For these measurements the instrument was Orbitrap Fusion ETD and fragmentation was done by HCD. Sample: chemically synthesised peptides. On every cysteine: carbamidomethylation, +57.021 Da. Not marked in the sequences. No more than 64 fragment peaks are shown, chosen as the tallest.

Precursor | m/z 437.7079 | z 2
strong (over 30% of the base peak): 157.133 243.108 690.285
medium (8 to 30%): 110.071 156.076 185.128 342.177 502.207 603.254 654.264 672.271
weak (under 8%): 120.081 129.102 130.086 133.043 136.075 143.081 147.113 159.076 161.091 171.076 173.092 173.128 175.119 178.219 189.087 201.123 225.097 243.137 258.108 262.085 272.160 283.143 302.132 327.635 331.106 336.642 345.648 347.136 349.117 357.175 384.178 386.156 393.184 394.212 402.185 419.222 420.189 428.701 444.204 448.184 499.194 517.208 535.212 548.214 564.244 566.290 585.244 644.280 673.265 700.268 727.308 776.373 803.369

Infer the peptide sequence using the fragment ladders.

The precursor ion at m/z 437.7079 carries charge 2+, so its neutral mass is 873.401 Da.

Series: y; read from: C-terminus; start: water plus a proton (19.018):
y1 156.076: +137.058 = H
y2 243.108: +87.032 = S
y3 342.177: +99.069 = V
y4 502.207: +160.030 = C(+57.02)
y5 603.254: +101.047 = T
y6 690.285: +87.031 = S
y7 803.369: +113.084 = L/I
Spacing between the final y ion and MH+: 71.04 = A

b series | from N-terminus | start H+ (1.007):
b2 185.128: +184.121 = a gap that may be A + L/I (this step gives no order)
b3 272.160: +87.032 = S

We match the spectrum to ALSTCVSH, calculated mass 873.401 Da. Telling L from I takes more than these masses.

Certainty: high
What each peak is:
| m/z | ion |
|---|---|
| 157.13 | a2 |
| 690.29 | y6 |
| 243.11 | y2 |
| 185.13 | b2 |
| 156.08 | y1 |
| 502.21 | y4 |
| 603.25 | y5 |
| 110.07 | imm H |
| 342.18 | y3 |
| 672.27 | y6-18 |
| 225.10 | y2-18 |
| 336.64 | y6-18^2+ |
| 349.12 | int(STC) |
| 133.04 | imm C(cam) |
| 331.11 | int(STC-18) |
| 428.70 | precursor-18^2+ |
| 189.09 | int(ST) |
| 347.14 | int(CVS) |
| 272.16 | b3 |
| 302.13 | y5^2+ |
| 171.08 | int(ST-18) |
| 201.12 | int(LS) |
| 161.09 | int(ST-28) |
| 448.18 | int(STCV) |
| 173.13 | int(LS-28) |
| 585.24 | y5-18 |
| 402.19 | y7^2+ |
| 803.37 | y7 |
| 393.18 | y7-18^2+ |
| 673.27 | y6-18 iso1 |
| 262.09 | int(TC) |
| 345.65 | y6^2+ |